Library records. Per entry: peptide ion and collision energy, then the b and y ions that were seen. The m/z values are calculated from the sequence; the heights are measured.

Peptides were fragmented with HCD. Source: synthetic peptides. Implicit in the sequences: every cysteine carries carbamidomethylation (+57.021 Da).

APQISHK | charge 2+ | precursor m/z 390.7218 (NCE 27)
147.1128;60(y1) 169.0972;90(b2) 284.1717;40(y2) 297.1557;30(b3) 306.6768;20(y5++) 355.2032;1000(y6++)
371.2037;80(y3) 484.2878;140(y4) 612.3464;200(y5) 634.3307;10(b6) 709.3992;80(y6)

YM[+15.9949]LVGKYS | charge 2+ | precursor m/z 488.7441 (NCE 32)
106.0499;110(y1) 269.1132;280(y2) 277.1526;20(y5++) 311.1060;1000(b2) 397.2082;170(y3) 407.2124;50(y7++)
424.1901;340(b3) 436.2227;60(b7++) 454.2296;560(y4) 523.2585;70(b4) 553.2980;360(y5) 580.2800;20(b5)
666.3821;460(y6) 708.3749;90(b6) 813.4175;140(y7) 871.4382;10(b7)

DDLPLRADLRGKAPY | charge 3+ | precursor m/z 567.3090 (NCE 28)
231.0612;20(b2) 279.1339;150(y2) 350.1711;20(y3) 402.7400;1000(y7++) 675.8781;40(b12++) 678.8909;120(y12++)
711.3966;110(b13++) 735.4330;20(y13++) 781.4203;10(b7) 896.4472;310(b8)

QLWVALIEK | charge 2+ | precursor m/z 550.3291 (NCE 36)
147.1128;460(y1) 242.1499;190(b2) 276.1554;570(y2) 389.2395;490(y3) 428.2292;80(b3) 502.3235;320(y4)
573.3607;1000(y5) 598.3348;10(b5) 672.4291;630(y6) 858.5084;510(y7) 971.5924;60(y8)

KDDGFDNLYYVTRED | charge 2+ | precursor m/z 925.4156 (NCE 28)
244.1292;360(b2) 359.1561;740(b3) 416.1776;60(b4) 419.1885;250(y3) 473.2193;20(y7++) 520.2361;680(y4)
563.2460;230(b5) 619.3046;600(y5) 678.2729;730(b6) 782.3679;910(y6) 792.3159;120(b7) 794.3755;230(b13++)
858.8969;410(b14++) 905.4000;290(b8) 945.4312;1000(y7) 1058.5153;280(y8) 1068.4633;210(b9) 1172.5582;580(y9)
1231.5266;110(b10) 1287.5852;220(y10) 1330.5950;90(b11) 1434.6536;30(y11) 1491.6750;40(y12)

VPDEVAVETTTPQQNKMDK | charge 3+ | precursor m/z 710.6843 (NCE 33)
147.1128;110(y1) 197.1284;70(b2) 262.1397;90(y2) 312.1554;90(b3) 393.1802;90(y3) 441.1980;380(b4)
494.7477;510(y8++) 521.2752;60(y4) 540.2664;130(b5) 545.2715;110(y9++) 595.7953;30(y10++) 611.3035;360(b6)
635.3181;100(y5) 646.3192;110(y11++) 710.3719;430(b7) 710.8405;250(y12++) 760.3747;80(y13++) 763.3767;100(y6)
795.8932;240(y14++) 839.4146;130(b8) 845.4274;80(y15++) 891.4353;60(y7) 909.9487;80(y16++) 940.4622;20(b9)
967.4622;170(y17++) 988.4880;1000(y8) 1015.9886;80(y18++) 1089.5358;180(y9) 1190.5834;100(y10) 1291.6311;100(y11)
1420.6737;80(y12) 1519.7421;20(y13)

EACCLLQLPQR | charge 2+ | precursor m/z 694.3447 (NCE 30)
175.1190;180(y1) 201.0870;30(b2) 361.1176;100(b3) 400.2303;1000(y3) 513.3143;510(y4) 521.1483;30(b4)
594.3048;30(y9++) 634.2324;30(b5) 641.3729;690(y5) 747.3164;30(b6) 754.4570;760(y6) 867.5411;340(y7)
875.3750;30(b7) 988.4590;30(b8) 1027.5717;450(y8) 1187.6024;120(y9)

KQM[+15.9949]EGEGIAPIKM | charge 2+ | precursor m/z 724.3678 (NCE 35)
150.0583;54(y1) 257.1608;71(b2) 278.1533;1000(y2) 388.6658;36(b7++) 391.2374;54(y3) 404.1962;54(b3)
445.2078;18(b8++) 480.7264;36(b9++) 488.2901;429(y4) 529.2527;36(b10++) 533.2388;36(b4) 559.3272;161(y5)
590.2603;18(b5) 719.3029;36(b6) 729.4327;36(y7) 776.3243;179(b7) 889.4084;179(b8) 915.4968;54(y9)
960.4455;375(b9) 1044.5394;54(y10) 1170.5823;71(b11)

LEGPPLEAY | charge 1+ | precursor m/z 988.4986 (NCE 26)
243.1339;10(b2) 300.1554;60(b3) 397.2082;70(b4) 494.2609;490(b5) 592.2977;150(y5) 607.3450;380(b6)
689.3505;1000(y6) 736.3876;720(b7) 746.3719;870(y7) 807.4247;550(b8) 875.4146;50(y8)

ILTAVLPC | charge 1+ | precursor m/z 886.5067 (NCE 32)
179.0485;120(y1) 227.1754;170(b2) 276.1013;1000(y2) 328.2231;110(b3) 389.1853;250(y3) 399.2602;350(b4)
498.3286;490(b5) 611.4127;40(b6)

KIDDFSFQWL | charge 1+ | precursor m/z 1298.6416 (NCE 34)
132.1019;40(y1) 242.1863;80(b2) 318.1812;200(y2) 357.2133;620(b3) 446.2398;70(y3) 472.2402;700(b4)
619.3086;650(b5) 706.3406;560(b6) 853.4091;830(b7) 981.4677;1000(b8) 1167.5470;510(b9)